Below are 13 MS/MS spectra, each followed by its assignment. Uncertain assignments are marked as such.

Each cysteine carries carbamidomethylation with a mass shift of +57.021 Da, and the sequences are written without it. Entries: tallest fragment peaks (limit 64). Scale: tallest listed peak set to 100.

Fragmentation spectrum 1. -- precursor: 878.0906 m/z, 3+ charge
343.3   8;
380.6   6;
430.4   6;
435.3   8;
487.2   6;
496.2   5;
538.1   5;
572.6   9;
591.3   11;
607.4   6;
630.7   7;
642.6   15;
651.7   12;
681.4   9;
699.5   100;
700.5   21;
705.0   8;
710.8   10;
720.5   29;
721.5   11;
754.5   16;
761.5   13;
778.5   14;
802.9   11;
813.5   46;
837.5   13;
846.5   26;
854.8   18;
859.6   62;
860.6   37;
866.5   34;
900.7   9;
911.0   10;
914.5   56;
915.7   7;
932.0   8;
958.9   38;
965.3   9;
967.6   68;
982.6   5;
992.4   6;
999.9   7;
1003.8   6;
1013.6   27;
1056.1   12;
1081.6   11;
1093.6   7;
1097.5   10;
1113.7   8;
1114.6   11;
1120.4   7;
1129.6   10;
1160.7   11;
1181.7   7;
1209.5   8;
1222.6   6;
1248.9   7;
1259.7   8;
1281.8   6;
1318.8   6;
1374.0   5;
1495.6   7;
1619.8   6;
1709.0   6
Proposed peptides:
1) FFKPAM[Oxidation]PFDLM[Oxidation]VYVTNPDGSPAR (less likely)
2) FFKP[Oxidation]AMPFDLM[Oxidation]VYVTNPDGSPAR (less likely)
Assigned peaks under the best match:
343.3   8 y(3);
380.6   6 n/a;
430.4   6 y(4);
435.3   8 n/a;
487.2   6 y(5);
496.2   5 n/a;
538.1   5 n/a;
572.6   9 n/a;
591.3   11 b(5);
607.4   6 n/a;
630.7   7 n/a;
642.6   15 n/a;
651.7   12 n/a;
681.4   9 y(7)-H2O;
699.5   100 y(7);
700.5   21 y(7) 13C;
705.0   8 n/a;
710.8   10 n/a;
720.5   29 n/a;
721.5   11 n/a;
754.5   16 n/a;
761.5   13 n/a;
778.5   14 n/a;
802.9   11 n/a;
813.5   46 y(8);
837.5   13 n/a;
846.5   26 n/a;
854.8   18 n/a;
859.6   62 b(14)²⁺;
860.6   37 n/a;
866.5   34 n/a;
900.7   9 n/a;
911.0   10 n/a;
914.5   56 y(9);
915.7   7 y(9) 13C;
932.0   8 n/a;
958.9   38 b(16)-H2O²⁺ or b(16)-NH3²⁺;
965.3   9 n/a;
967.6   68 b(16)²⁺;
982.6   5 b(8);
992.4   6 n/a;
999.9   7 n/a;
1003.8   6 n/a;
1013.6   27 y(10);
1056.1   12 n/a;
1081.6   11 n/a;
1093.6   7 n/a;
1097.5   10 b(9);
1113.7   8 n/a;
1114.6   11 n/a;
1120.4   7 n/a;
1129.6   10 n/a;
1160.7   11 y(21)-H2O²⁺;
1181.7   7 n/a;
1209.5   8 n/a;
1222.6   6 n/a;
1248.9   7 n/a;
1259.7   8 n/a;
1281.8   6 n/a;
1318.8   6 n/a;
1374.0   5 n/a;
1495.6   7 n/a;
1619.8   6 b(13);
1709.0   6 n/a

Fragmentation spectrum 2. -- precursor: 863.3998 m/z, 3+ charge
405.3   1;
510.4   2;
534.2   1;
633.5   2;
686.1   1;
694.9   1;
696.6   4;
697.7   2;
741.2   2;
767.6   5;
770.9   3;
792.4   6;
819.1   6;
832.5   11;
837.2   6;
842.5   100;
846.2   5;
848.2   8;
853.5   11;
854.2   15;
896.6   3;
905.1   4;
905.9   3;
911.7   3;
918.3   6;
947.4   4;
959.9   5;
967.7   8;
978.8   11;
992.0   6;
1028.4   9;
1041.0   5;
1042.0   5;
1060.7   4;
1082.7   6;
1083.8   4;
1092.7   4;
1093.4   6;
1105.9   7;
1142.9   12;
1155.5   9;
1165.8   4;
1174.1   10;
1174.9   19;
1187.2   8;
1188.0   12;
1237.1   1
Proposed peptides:
1) [Delta:H(2)C(2)]-SQYEVM[Oxidation]AEQNRKDAEAWFTSR (highly likely)
PTMs: an acetaldehyde adduct on the N-terminus and oxidation on M6
Precursor mass error: +0.5 ppm
Intensity explained: 19%
Bonds covered: 9 of 20
Assigned peaks:
405.3   1 b(3);
510.4   2 y(4);
534.2   1 b(4);
633.5   2 n/a;
686.1   1 n/a;
694.9   1 n/a;
696.6   4 n/a;
697.7   2 n/a;
741.2   2 y(12)²⁺;
767.6   5 y(6);
770.9   3 n/a;
792.4   6 n/a;
819.1   6 n/a;
832.5   11 n/a;
837.2   6 n/a;
842.5   100 n/a;
846.2   5 n/a;
848.2   8 n/a;
853.5   11 n/a;
854.2   15 n/a;
896.6   3 n/a;
905.1   4 y(15)²⁺;
905.9   3 n/a;
911.7   3 b(15)²⁺;
918.3   6 n/a;
947.4   4 n/a;
959.9   5 n/a;
967.7   8 n/a;
978.8   11 y(16)²⁺;
992.0   6 n/a;
1028.4   9 y(17)²⁺;
1041.0   5 n/a;
1042.0   5 n/a;
1060.7   4 n/a;
1082.7   6 y(9);
1083.8   4 y(9) 13C;
1092.7   4 y(18)²⁺;
1093.4   6 n/a;
1105.9   7 n/a;
1142.9   12 n/a;
1155.5   9 b(19)-NH3²⁺ or b(19)-H2O²⁺;
1165.8   4 n/a;
1174.1   10 y(19)²⁺;
1174.9   19 n/a;
1187.2   8 n/a;
1188.0   12 n/a;
1237.1   1 n/a

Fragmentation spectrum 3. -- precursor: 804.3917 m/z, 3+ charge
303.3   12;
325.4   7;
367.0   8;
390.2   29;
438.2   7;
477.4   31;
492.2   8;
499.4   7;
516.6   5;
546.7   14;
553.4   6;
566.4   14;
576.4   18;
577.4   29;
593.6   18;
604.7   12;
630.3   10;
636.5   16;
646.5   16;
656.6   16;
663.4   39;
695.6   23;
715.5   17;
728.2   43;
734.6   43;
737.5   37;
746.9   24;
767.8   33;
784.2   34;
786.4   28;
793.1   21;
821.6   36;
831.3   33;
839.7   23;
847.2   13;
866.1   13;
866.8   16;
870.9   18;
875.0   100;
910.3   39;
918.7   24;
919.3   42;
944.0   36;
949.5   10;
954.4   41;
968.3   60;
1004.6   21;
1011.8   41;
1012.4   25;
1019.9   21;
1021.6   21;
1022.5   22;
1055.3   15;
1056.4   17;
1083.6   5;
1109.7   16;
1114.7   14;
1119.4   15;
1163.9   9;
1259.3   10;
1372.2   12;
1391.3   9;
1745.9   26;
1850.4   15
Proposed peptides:
1) ALW[Trp->Kynurenin]ENGTYQHSVSSLASVSSQR (more likely than not)
Assigned peaks:
303.3   12 y(2);
325.4   7 n/a;
367.0   8 n/a;
390.2   29 y(3);
438.2   7 n/a;
477.4   31 y(4);
492.2   8 n/a;
499.4   7 n/a;
516.6   5 n/a;
546.7   14 n/a;
553.4   6 n/a;
566.4   14 n/a;
576.4   18 y(5);
577.4   29 n/a;
593.6   18 n/a;
604.7   12 y(12)²⁺;
630.3   10 n/a;
636.5   16 n/a;
646.5   16 b(11)²⁺ or y(6)-NH3;
656.6   16 n/a;
663.4   39 y(6);
695.6   23 n/a;
715.5   17 n/a;
728.2   43 n/a;
734.6   43 y(7);
737.5   37 n/a;
746.9   24 n/a;
767.8   33 n/a;
784.2   34 n/a;
786.4   28 n/a;
793.1   21 n/a;
821.6   36 n/a;
831.3   33 n/a;
839.7   23 b(15)²⁺;
847.2   13 n/a;
866.1   13 b(16)-H2O²⁺;
866.8   16 n/a;
870.9   18 n/a;
875.0   100 b(16)²⁺;
910.3   39 n/a;
918.7   24 b(17)²⁺;
919.3   42 n/a;
944.0   36 n/a;
949.5   10 n/a;
954.4   41 y(18)²⁺;
968.3   60 b(18)²⁺;
1004.6   21 y(10)-NH3;
1011.8   41 b(19)²⁺;
1012.4   25 n/a;
1019.9   21 n/a;
1021.6   21 y(10);
1022.5   22 n/a;
1055.3   15 b(20)²⁺;
1056.4   17 n/a;
1083.6   5 n/a;
1109.7   16 n/a;
1114.7   14 n/a;
1119.4   15 b(21)²⁺;
1163.9   9 n/a;
1259.3   10 n/a;
1372.2   12 n/a;
1391.3   9 n/a;
1745.9   26 n/a;
1850.4   15 n/a

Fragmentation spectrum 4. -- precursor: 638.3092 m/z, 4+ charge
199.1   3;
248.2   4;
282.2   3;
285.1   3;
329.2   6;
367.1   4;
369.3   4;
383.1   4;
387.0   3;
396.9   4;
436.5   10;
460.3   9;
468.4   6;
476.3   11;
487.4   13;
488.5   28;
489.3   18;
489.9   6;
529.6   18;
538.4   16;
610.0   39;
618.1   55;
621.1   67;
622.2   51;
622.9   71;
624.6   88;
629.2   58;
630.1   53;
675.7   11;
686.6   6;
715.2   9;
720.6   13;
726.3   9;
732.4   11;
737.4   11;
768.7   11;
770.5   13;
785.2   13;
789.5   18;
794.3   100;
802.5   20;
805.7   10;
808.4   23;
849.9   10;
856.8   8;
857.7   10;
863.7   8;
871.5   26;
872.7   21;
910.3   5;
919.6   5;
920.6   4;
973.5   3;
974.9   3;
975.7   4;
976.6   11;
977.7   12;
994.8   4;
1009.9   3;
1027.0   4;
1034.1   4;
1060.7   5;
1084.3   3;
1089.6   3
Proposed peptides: unknown

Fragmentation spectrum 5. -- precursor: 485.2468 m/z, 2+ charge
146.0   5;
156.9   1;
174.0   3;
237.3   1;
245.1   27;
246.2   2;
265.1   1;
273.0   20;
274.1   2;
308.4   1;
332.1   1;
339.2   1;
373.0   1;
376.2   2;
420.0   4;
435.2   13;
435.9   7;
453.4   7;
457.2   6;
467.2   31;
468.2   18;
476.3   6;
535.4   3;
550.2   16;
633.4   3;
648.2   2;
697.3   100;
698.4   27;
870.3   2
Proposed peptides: no peptide assigned

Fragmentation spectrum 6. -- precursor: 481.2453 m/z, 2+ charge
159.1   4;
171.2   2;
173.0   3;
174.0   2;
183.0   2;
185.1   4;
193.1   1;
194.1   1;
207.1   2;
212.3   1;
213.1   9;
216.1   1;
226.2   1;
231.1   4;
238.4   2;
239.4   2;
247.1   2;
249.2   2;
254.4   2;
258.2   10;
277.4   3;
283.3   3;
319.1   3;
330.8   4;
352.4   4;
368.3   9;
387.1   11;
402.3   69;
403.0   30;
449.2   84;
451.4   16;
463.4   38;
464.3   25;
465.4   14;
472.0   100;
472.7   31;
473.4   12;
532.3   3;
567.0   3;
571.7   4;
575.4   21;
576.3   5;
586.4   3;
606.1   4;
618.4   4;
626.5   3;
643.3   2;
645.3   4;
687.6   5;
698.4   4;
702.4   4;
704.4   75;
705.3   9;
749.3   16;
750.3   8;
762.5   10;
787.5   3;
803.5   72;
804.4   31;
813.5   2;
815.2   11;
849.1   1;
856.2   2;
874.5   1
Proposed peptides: no reliable match

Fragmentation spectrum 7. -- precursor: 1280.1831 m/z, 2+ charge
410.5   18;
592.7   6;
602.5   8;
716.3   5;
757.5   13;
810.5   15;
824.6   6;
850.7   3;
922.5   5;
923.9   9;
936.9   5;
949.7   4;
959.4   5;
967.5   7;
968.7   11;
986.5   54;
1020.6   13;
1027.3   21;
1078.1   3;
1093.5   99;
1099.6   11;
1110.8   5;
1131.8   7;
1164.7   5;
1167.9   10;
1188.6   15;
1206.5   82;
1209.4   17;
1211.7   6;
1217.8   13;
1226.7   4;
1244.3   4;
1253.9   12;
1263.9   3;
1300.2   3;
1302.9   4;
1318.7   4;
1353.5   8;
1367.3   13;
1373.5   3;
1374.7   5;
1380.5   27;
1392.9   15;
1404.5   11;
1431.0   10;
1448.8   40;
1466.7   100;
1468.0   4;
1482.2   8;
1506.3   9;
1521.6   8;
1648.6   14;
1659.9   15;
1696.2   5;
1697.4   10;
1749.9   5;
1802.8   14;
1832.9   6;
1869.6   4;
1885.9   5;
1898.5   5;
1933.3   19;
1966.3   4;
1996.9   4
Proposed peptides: not identified

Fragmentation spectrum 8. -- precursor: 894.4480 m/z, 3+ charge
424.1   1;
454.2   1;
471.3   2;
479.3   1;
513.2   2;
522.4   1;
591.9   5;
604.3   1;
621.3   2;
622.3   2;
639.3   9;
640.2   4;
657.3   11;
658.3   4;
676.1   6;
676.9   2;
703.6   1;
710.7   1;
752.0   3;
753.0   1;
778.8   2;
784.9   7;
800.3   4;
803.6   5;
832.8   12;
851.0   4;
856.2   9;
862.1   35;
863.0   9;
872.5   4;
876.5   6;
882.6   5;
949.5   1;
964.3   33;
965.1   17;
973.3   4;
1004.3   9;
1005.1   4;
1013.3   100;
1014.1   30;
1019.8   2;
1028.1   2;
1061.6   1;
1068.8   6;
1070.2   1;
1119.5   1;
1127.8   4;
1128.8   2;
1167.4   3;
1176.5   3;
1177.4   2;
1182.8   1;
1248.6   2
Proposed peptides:
1) ADSGPTQPPLSLS[Phospho]PAPETKRPGQAAK (more likely than not)
2) ADSGPTQPPLS[Phospho]LSPAPETKRPGQAAK (less likely)
Assigned peaks under the best match:
424.1   1 n/a;
454.2   1 n/a;
471.3   2 n/a;
479.3   1 n/a;
513.2   2 n/a;
522.4   1 n/a;
591.9   5 y(11)²⁺;
604.3   1 n/a;
621.3   2 n/a;
622.3   2 n/a;
639.3   9 b(7)-H2O;
640.2   4 b(7)-H2O 13C;
657.3   11 b(7);
658.3   4 b(7) 13C;
676.1   6 n/a;
676.9   2 n/a;
703.6   1 n/a;
710.7   1 n/a;
752.0   3 n/a;
753.0   1 n/a;
778.8   2 n/a;
784.9   7 n/a;
800.3   4 n/a;
803.6   5 n/a;
832.8   12 y(24)³⁺;
851.0   4 n/a;
856.2   9 n/a;
862.1   35 prec-H3PO4³⁺;
863.0   9 n/a;
872.5   4 n/a;
876.5   6 n/a;
882.6   5 n/a;
949.5   1 n/a;
964.3   33 b(10) or y(18)²⁺;
965.1   17 n/a;
973.3   4 n/a;
1004.3   9 y(19)-H2O²⁺ or y(19)-NH3²⁺;
1005.1   4 n/a;
1013.3   100 y(19)²⁺;
1014.1   30 n/a;
1019.8   2 n/a;
1028.1   2 y(20)-H3PO4²⁺;
1061.6   1 n/a;
1068.8   6 n/a;
1070.2   1 n/a;
1119.5   1 n/a;
1127.8   4 y(21)²⁺;
1128.8   2 n/a;
1167.4   3 n/a;
1176.5   3 n/a;
1177.4   2 n/a;
1182.8   1 n/a;
1248.6   2 n/a

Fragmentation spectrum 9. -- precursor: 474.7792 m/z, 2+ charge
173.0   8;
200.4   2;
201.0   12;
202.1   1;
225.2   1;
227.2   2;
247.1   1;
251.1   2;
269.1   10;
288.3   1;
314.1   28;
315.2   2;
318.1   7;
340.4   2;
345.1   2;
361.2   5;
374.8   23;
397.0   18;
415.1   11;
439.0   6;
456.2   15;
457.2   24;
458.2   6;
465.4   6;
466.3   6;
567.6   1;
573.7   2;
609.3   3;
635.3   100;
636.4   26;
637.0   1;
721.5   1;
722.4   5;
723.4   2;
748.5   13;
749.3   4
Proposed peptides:
1) LSLE[Methyl]LFGR (less likely)
2) SLIPSYIR (less likely)
Assigned peaks under the best match:
173.0   8 a(2);
200.4   2 n/a;
201.0   12 b(2);
202.1   1 n/a;
225.2   1 n/a;
227.2   2 n/a;
247.1   1 n/a;
251.1   2 n/a;
269.1   10 n/a;
288.3   1 n/a;
314.1   28 b(3);
315.2   2 n/a;
318.1   7 y(5)²⁺;
340.4   2 n/a;
345.1   2 n/a;
361.2   5 y(3)-H2O;
374.8   23 y(6)²⁺;
397.0   18 n/a;
415.1   11 n/a;
439.0   6 n/a;
456.2   15 n/a;
457.2   24 b(4);
458.2   6 b(4) 13C;
465.4   6 n/a;
466.3   6 n/a;
567.6   1 n/a;
573.7   2 n/a;
609.3   3 n/a;
635.3   100 y(5);
636.4   26 y(5) 13C;
637.0   1 n/a;
721.5   1 n/a;
722.4   5 n/a;
723.4   2 n/a;
748.5   13 y(6);
749.3   4 y(6) 13C

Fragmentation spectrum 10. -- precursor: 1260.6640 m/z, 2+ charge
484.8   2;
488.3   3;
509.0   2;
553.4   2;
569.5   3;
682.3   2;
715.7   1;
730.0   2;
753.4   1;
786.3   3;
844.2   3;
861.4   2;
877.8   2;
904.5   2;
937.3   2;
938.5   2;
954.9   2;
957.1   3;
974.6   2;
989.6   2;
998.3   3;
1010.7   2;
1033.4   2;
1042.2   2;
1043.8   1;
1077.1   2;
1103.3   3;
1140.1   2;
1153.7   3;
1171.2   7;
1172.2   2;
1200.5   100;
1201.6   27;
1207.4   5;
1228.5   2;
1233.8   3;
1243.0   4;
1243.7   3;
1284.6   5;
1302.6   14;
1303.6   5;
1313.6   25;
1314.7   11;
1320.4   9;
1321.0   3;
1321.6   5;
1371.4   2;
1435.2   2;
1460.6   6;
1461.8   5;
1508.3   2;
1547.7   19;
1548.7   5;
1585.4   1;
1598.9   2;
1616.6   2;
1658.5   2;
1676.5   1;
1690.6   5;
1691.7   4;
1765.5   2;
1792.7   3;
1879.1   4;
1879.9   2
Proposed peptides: unknown

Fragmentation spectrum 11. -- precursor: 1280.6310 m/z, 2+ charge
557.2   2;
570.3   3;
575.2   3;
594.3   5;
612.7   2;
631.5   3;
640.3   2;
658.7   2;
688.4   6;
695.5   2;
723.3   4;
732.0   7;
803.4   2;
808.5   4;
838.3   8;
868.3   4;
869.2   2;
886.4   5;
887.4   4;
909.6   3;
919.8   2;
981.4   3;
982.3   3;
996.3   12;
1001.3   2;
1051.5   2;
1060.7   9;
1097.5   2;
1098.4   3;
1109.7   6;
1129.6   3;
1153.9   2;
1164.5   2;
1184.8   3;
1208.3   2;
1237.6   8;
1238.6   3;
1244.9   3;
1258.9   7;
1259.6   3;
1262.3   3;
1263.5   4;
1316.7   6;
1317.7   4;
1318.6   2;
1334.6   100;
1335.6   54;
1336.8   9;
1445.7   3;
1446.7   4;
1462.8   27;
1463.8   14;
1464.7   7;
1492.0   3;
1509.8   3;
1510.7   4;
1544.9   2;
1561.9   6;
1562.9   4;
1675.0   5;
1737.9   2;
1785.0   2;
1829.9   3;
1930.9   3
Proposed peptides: no peptide assigned

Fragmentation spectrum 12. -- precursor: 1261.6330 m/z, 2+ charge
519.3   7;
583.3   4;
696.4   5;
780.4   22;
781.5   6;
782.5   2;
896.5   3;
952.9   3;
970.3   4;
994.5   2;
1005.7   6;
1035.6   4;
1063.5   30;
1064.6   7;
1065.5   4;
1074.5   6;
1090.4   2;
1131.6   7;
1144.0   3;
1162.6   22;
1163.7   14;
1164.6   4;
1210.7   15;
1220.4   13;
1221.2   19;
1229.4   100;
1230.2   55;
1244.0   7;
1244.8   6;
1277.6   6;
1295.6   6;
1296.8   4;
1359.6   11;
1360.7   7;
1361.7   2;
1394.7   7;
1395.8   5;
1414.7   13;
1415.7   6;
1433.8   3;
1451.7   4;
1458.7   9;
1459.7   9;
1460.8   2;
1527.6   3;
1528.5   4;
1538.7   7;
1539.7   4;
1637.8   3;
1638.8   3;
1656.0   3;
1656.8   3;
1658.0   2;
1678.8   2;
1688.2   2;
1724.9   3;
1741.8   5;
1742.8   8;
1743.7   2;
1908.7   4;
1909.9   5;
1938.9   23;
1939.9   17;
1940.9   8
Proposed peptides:
1) M[Oxidation]LNHAPSVQIHDVPADLLTYDR at M+1 (highly likely)
PTMs: oxidation on M1
Intensity explained: 41%
Bonds covered: 8 of 21
Assigned peaks:
519.3   7 n/a;
583.3   4 b(5);
696.4   5 n/a;
780.4   22 y(6);
781.5   6 y(6) 13C;
782.5   2 n/a;
896.5   3 n/a;
952.9   3 n/a;
970.3   4 n/a;
994.5   2 b(9);
1005.7   6 y(18)²⁺;
1035.6   4 n/a;
1063.5   30 y(9);
1064.6   7 y(9) 13C;
1065.5   4 n/a;
1074.5   6 n/a;
1090.4   2 b(10)-NH3;
1131.6   7 n/a;
1144.0   3 n/a;
1162.6   22 y(10);
1163.7   14 y(10) 13C;
1164.6   4 n/a;
1210.7   15 n/a;
1220.4   13 n/a;
1221.2   19 n/a;
1229.4   100 n/a;
1230.2   55 n/a;
1244.0   7 n/a;
1244.8   6 n/a;
1277.6   6 y(11);
1295.6   6 n/a;
1296.8   4 n/a;
1359.6   11 b(12);
1360.7   7 b(12) 13C;
1361.7   2 n/a;
1394.7   7 n/a;
1395.8   5 n/a;
1414.7   13 y(12);
1415.7   6 y(12) 13C;
1433.8   3 n/a;
1451.7   4 n/a;
1458.7   9 b(13);
1459.7   9 b(13) 13C;
1460.8   2 n/a;
1527.6   3 n/a;
1528.5   4 n/a;
1538.7   7 b(14)-NH3;
1539.7   4 b(14)-NH3 13C;
1637.8   3 y(14)-H2O;
1638.8   3 n/a;
1656.0   3 n/a;
1656.8   3 n/a;
1658.0   2 n/a;
1678.8   2 n/a;
1688.2   2 n/a;
1724.9   3 b(16)-NH3;
1741.8   5 b(16);
1742.8   8 n/a;
1743.7   2 n/a;
1908.7   4 n/a;
1909.9   5 n/a;
1938.9   23 y(17);
1939.9   17 y(17) 13C;
1940.9   8 n/a

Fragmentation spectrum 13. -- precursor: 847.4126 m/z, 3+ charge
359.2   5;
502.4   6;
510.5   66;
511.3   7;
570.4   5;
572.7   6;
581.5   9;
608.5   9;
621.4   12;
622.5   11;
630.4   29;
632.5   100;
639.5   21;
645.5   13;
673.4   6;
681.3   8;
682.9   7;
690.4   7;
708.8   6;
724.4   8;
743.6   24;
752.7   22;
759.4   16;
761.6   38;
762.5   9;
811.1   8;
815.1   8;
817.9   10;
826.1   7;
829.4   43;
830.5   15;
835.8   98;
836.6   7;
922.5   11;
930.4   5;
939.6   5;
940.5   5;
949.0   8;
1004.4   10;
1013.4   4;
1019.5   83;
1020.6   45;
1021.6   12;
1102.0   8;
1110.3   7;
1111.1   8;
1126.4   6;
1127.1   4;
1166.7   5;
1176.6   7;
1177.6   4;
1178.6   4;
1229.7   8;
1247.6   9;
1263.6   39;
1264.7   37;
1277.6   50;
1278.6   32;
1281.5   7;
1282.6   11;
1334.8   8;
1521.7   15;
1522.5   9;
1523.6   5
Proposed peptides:
1) VW[Trp->Kynurenin]EDRPSSAGSTPFPYNPLIM[Oxidation]R (more likely than not)
2) VW[Trp->Kynurenin]EDRPSSAGSTPFPYNP[Oxidation]LIMR (less likely)
Assigned peaks under the best match:
359.2   5 n/a;
502.4   6 n/a;
510.5   66 y(8)²⁺;
511.3   7 n/a;
570.4   5 n/a;
572.7   6 n/a;
581.5   9 n/a;
608.5   9 n/a;
621.4   12 n/a;
622.5   11 n/a;
630.4   29 b(12)-H2O²⁺;
632.5   100 y(10)²⁺;
639.5   21 b(12)²⁺;
645.5   13 y(5);
673.4   6 n/a;
681.3   8 n/a;
682.9   7 y(11)²⁺;
690.4   7 b(5);
708.8   6 n/a;
724.4   8 n/a;
743.6   24 n/a;
752.7   22 n/a;
759.4   16 y(6);
761.6   38 b(14)²⁺;
762.5   9 n/a;
811.1   8 n/a;
815.1   8 n/a;
817.9   10 n/a;
826.1   7 n/a;
829.4   43 n/a;
830.5   15 n/a;
835.8   98 n/a;
836.6   7 n/a;
922.5   11 y(7);
930.4   5 n/a;
939.6   5 b(17)-H2O²⁺;
940.5   5 n/a;
949.0   8 n/a;
1004.4   10 y(18)²⁺ or a(9);
1013.4   4 n/a;
1019.5   83 y(8);
1020.6   45 y(8) 13C;
1021.6   12 n/a;
1102.0   8 n/a;
1110.3   7 b(20)²⁺;
1111.1   8 n/a;
1126.4   6 n/a;
1127.1   4 n/a;
1166.7   5 y(9);
1176.6   7 b(11);
1177.6   4 b(11) 13C;
1178.6   4 n/a;
1229.7   8 n/a;
1247.6   9 n/a;
1263.6   39 y(10);
1264.7   37 y(10) 13C;
1277.6   50 b(12);
1278.6   32 b(12) 13C;
1281.5   7 n/a;
1282.6   11 n/a;
1334.8   8 n/a;
1521.7   15 b(14);
1522.5   9 b(14) 13C;
1523.6   5 n/a

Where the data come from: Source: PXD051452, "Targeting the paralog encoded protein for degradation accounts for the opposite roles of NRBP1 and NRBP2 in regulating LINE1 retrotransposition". Source species: Homo sapiens. Enzyme used for proteolysis: trypsin. Expect fragment mass errors of up to 0.5 m/z.